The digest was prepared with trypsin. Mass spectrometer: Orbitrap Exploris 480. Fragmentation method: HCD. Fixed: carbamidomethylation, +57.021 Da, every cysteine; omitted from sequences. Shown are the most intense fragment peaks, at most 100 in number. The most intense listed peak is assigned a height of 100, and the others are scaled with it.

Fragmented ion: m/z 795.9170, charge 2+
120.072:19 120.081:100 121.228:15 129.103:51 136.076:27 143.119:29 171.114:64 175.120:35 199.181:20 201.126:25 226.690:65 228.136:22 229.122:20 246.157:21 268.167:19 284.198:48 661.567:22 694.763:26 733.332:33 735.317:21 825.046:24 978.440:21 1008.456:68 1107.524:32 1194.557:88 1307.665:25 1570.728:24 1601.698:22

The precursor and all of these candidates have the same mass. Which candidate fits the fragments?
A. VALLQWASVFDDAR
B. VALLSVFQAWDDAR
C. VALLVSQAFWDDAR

Choice B (VALLSVFQAWDDAR). Match counts for b and y ions: 5 for A, 8 for B and 6 for C.

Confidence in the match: high, 99%
Peak labels:
y1: 175.12
y2: 246.16
y6: 733.33
y8: 1008.46
y9: 1107.52
y10: 1194.56
b2: 171.11
b3: 284.20
a2: 143.12
int LS: 201.13
imm F: 120.08